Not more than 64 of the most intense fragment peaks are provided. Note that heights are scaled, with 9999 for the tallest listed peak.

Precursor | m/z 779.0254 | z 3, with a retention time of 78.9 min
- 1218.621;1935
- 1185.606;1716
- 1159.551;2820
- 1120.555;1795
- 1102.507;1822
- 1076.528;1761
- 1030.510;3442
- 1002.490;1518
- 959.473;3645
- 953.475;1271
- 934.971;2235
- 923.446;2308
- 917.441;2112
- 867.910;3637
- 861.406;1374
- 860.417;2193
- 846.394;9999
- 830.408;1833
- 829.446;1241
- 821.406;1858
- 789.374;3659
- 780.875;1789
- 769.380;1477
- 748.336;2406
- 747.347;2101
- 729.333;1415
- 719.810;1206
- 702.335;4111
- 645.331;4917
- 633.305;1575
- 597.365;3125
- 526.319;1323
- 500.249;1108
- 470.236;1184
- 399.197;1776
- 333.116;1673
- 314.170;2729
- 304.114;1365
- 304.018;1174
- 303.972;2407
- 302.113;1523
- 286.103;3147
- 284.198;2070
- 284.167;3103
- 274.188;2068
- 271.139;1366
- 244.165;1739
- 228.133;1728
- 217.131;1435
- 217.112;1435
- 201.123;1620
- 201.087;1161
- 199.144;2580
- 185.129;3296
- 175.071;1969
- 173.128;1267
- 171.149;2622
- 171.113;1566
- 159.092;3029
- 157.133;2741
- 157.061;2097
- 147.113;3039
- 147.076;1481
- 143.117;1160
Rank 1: SSEADWVTDQLN[Deamidated]QINYADHK (30%); SSEADWVTDQLNQIN[Deamidated]YADHK (30%); SSEADWVTDQ[Deamidated]LNQINYADHK (15%); SSEADWVTDQLNQ[Deamidated]INYADHK (10%)
Fragment matches (first sequence):
a2: 147.076
y1: 147.113
b2-H2O: 157.061
immonium W: 159.092
b2: 175.071
y2: 284.167
b3-H2O: 286.103
b3: 304.114
y3: 399.197
y4: 470.236
y5: 633.305
y6-H2O: 729.333
y6: 747.347
y13(2+): 780.875
y14-H2O(2+): 821.406
y14(2+): 830.408
y7: 860.417
y15(2+): 923.446

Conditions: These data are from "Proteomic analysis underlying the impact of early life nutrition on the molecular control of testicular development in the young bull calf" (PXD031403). The sample was prepared from Bos taurus. Sample conditions: material: testes parenchyma. The digest was prepared with trypsin. Data were collected with HCD fragmentation on Q Exactive.